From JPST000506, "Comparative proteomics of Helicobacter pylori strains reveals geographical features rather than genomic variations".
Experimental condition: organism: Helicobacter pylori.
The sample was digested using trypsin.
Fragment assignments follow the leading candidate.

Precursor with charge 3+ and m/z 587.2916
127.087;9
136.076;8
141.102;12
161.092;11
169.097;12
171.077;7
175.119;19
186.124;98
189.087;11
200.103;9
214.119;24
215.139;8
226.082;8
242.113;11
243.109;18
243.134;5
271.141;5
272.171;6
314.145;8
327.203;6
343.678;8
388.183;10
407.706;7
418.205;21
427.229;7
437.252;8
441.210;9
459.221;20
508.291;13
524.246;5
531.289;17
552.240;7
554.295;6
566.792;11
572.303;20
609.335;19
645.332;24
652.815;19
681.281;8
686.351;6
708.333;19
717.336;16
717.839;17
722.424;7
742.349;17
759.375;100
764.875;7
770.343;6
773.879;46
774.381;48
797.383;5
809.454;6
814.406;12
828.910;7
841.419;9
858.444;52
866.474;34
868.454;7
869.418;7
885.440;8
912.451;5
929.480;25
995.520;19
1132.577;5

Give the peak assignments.
136.076	imm(Y)
175.119	y1
186.124	a2
214.119	b2
327.203	b3
437.252	y3
508.291	y4
566.792	y10²⁺
609.335	y5
652.815	y12²⁺
708.333	y13-H2O²⁺
717.336	y13²⁺
717.839	y13²⁺ isotope
722.424	y6
764.875	y14-H2O²⁺
773.879	y14²⁺
774.381	y14²⁺ isotope
809.454	y7
814.406	y15-H2O²⁺
866.474	y8
995.520	y9
1132.577	y10

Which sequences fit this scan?
NVIEGDHEGSLTAYVR
Confidence: 99%